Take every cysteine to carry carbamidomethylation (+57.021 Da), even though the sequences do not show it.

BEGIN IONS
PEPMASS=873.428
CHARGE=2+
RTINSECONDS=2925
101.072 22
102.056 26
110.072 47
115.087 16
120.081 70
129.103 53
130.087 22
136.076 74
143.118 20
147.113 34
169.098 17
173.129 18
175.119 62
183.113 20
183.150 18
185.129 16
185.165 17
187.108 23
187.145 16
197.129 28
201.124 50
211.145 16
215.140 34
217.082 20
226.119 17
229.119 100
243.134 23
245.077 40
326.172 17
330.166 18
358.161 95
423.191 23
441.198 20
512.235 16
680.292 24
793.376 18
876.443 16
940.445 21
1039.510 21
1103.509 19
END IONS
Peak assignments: {"147.113": "y_1", "423.191": "y_3", "680.292": "y_5", "793.376": "y_6", "940.445": "y_7", "1103.509": "y_8", "229.119": "b_2", "358.161": "b_3", "129.103": "y_1-H2O", "130.087": "y_1-NH3", "876.443": "y_7-CH4SO", "1039.510": "y_8-CH4SO", "201.124": "a_2", "330.166": "a_3", "187.145": "LT-CO internal", "197.129": "LT-H2O internal", "215.140": "LT internal", "217.082": "DE-CO internal", "243.134": "EL internal", "245.077": "DE internal", "101.072": "immonium Q", "102.056": "immonium E", "120.081": "immonium F", "136.076": "immonium Y"}
Candidate: LDELTAYFIEQM[+15.9949]EK
Est. probability: 0.99
Intensity explained: 71%
Protein: Glucokinase-1 (GLK1, P17709)
Residues: 32-45
Observed mass: 1744.841 Da

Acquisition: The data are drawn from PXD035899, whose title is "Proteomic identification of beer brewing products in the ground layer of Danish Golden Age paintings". Protease used: trypsin. Spectra were recorded on Q Exactive HF using HCD fragmentation.